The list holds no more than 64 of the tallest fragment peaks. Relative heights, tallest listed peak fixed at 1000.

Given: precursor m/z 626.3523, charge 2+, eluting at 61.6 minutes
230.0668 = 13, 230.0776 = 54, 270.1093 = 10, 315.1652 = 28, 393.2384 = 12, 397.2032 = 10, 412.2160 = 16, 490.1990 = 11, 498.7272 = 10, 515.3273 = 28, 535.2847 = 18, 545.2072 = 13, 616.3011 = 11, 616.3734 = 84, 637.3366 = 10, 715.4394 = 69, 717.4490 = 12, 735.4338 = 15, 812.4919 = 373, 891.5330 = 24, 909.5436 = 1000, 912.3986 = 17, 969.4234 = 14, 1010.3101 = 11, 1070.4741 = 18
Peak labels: 230.08 is b3; 515.33 is y4; 616.37 is y5; 715.44 is y6; 812.49 is y7; 891.53 is y8-H2O; 909.54 is y8
Top candidate: DGGLPPVTLQVR
Estimated confidence: almost certain, 99%
Modified residues: none
Molecular formula: C55H94N16O17
Calculated monoisotopic mass: 1250.6983 Da
Matched intensity: 87%
Backbone bonds with an ion: 6 of 11
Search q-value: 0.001
Organism: Bos taurus
Neutral mass: 1250.690 Da
Order not fixed by the main ion series: D1-G3, L9-R12

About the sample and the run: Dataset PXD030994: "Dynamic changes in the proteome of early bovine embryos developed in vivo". Source organism: Bos taurus. Embryo pools lysed, reduced, alkylated and Trypsin/LysC digested with PreOmics iST kit; one embryo-equivalent (~300 ng) on Aurora C18 nanoLC column, 120 min gradient, timsTOF Pro DDA-PASEF; spectral counting quantification. Proteins were cut into peptides with trypsin. Instrument = timsTOF Pro.